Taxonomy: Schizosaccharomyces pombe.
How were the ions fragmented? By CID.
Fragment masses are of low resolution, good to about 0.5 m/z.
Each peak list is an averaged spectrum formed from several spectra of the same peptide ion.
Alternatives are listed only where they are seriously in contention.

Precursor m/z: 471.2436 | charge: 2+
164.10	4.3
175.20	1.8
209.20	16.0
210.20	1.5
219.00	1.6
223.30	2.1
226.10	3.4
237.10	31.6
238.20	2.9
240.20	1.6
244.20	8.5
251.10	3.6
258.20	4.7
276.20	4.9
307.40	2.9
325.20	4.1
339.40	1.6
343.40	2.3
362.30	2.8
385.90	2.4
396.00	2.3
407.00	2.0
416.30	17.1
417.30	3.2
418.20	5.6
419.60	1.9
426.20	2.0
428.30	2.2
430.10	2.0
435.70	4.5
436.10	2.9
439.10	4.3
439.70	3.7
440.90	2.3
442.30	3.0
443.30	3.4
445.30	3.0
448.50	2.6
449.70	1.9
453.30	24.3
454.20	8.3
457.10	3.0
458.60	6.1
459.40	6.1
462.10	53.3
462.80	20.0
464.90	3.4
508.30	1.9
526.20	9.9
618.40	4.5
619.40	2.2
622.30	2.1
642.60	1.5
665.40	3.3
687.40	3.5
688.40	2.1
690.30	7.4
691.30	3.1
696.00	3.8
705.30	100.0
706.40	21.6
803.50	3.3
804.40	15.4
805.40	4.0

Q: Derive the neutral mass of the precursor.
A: Take the m/z, subtract 1.00728, multiply what remains by 2, and you get 940.473 Da.

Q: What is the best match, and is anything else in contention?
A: HVSSDLQR
Probability: 0.99

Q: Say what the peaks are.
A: 705.30 -> y6, 462.10 -> precursor-H2O(2+), 237.10 -> b2, 706.40 -> y6+i, 416.30 -> y3, 209.20 -> a2, 804.40 -> y7, 526.20 -> b5, 618.40 -> y5, 805.40 -> y7+i, 687.40 -> y6-H2O, 417.30 -> y3+i, 619.40 -> y5+i